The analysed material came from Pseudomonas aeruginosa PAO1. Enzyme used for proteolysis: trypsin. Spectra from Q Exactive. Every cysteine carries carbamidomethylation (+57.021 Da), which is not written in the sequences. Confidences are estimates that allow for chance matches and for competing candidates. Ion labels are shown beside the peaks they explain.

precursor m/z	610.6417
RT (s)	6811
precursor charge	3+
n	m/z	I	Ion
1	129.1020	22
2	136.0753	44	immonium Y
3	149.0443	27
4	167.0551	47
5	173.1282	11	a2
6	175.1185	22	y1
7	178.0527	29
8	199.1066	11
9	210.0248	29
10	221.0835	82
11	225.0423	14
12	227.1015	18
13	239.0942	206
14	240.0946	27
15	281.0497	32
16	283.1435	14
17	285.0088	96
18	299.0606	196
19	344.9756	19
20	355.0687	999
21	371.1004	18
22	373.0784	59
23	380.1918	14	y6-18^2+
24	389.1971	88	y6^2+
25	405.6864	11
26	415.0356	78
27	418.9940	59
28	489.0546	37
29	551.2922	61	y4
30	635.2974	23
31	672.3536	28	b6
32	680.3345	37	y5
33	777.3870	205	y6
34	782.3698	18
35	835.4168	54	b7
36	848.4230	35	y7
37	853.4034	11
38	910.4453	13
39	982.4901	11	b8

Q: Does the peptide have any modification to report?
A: None.

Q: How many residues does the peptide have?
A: 15 residues.

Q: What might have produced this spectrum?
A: SIKVEDYFAPETFQR - very strong

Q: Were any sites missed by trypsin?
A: The missed-cleavage count is 1, with no cut after K3.

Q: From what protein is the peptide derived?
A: ornithine decarboxylase (speC, Q9HVQ3), residues 2 to 16.

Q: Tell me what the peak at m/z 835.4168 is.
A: m/z 835.4168 is b7: the first 7 residues (SIKVEDY), charge 1+.

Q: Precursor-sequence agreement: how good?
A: The deviation from the calculated m/z of 610.6405 is +2.0 ppm.